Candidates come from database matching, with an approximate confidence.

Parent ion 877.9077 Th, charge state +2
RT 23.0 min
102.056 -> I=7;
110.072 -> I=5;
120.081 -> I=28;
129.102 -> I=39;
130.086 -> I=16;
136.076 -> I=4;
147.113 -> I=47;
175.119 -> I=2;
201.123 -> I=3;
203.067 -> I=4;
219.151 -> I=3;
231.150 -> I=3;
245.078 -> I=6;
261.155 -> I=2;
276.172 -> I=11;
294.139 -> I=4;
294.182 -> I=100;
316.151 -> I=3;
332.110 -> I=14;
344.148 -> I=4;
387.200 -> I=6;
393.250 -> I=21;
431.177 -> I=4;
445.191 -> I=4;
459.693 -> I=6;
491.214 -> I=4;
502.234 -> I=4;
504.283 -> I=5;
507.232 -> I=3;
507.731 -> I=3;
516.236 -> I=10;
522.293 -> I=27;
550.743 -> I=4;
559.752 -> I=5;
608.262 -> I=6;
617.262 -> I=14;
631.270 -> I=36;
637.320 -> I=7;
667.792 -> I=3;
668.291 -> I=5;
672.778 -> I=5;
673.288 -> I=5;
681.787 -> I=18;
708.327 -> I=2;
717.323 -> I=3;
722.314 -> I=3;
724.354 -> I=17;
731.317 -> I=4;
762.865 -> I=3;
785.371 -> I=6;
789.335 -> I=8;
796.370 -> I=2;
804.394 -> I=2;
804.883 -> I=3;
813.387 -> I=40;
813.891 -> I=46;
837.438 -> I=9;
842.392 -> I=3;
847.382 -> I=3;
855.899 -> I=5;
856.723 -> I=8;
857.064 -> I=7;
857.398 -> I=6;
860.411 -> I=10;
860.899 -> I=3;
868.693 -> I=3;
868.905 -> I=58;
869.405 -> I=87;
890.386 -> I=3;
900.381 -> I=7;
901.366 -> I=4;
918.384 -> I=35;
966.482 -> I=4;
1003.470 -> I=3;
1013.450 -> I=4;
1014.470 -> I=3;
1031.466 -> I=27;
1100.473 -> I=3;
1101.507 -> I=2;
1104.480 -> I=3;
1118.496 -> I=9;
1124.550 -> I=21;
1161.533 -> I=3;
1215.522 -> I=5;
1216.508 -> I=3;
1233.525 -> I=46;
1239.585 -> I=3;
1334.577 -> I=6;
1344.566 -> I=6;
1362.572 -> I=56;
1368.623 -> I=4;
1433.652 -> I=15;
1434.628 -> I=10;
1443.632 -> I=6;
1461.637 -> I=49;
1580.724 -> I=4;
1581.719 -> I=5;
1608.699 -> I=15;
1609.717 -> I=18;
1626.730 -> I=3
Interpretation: ETREDGTEISDEVFK, probability 0.99
PTMs: none; Elemental formula: C73H115N19O31; Error: +0.1 ppm; Share of listed intensity explained: 86%; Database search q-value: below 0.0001; Source protein: 2-oxosuberate synthase, first step (aksA, Q6M0W5); Residues: 364-378; Species: Methanococcus maripaludis; Residues the ladder does not order: G6-T7
Explained peaks: 102.056 a1, 120.081 imm. F, 129.102 y1-H2O, 130.086 y1-NH3, 147.113 y1, 201.123 internal IS, 203.067 internal SD, 245.078 internal ED, 276.172 y2-H2O, 294.182 y2, 316.151 internal ISD, 332.110 internal SDE, 344.148 internal DEV, 387.200 b3, 393.250 y3, 431.177 internal SDEV, 445.191 internal EISD, 459.693 b8(2+), 491.214 internal DEVF, 504.283 y4-H2O, 507.232 b9-H2O(2+), 507.731 b9-H2O(2+) iso1, 516.236 b4, 522.293 y4, 550.743 b10-H2O(2+), 559.752 b10(2+), 608.262 b11-H2O(2+), 617.262 b11(2+), 631.270 b5, 637.320 y5, 672.778 b12-H2O(2+), 681.787 b12(2+), 722.314 b13-H2O(2+), 724.354 y6, 731.317 b13(2+), 762.865 y13(2+), 789.335 b7, 804.883 y14-NH3(2+), 813.387 y14(2+), 813.891 y14(2+) iso1, 837.438 y7, 868.905 precursor-H2O(2+), 869.405 precursor-NH3(2+), 890.386 a8, 900.381 b8-H2O, 918.384 b8, 966.482 y8, 1003.470 a9, 1013.450 b9-H2O, 1031.466 b9, 1118.496 b10, 1124.550 y10, 1215.522 b11-H2O, 1216.508 b11-NH3, 1233.525 b11, 1239.585 y11, 1334.577 a12, 1344.566 b12-H2O, 1362.572 b12, 1368.623 y12, 1443.632 b13-H2O, 1461.637 b13, 1608.699 b14

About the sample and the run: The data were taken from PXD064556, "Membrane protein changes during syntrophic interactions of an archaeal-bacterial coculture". Species listed for the study: Nitratidesulfovibrio vulgaris str. Hildenborough and Methanococcus maripaludis S2. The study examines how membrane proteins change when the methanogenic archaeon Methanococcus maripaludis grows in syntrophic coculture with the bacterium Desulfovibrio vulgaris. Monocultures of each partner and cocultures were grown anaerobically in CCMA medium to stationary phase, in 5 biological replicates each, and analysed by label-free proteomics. Conditions of this sample: treatment: monoculture; material: whole cells; medium: CCMA medium, anaerobic, 37 °C; time: stationary phase. Proteins were cut into peptides with trypsin. Recorded with HCD fragmentation (instrument: Orbitrap Exploris 480).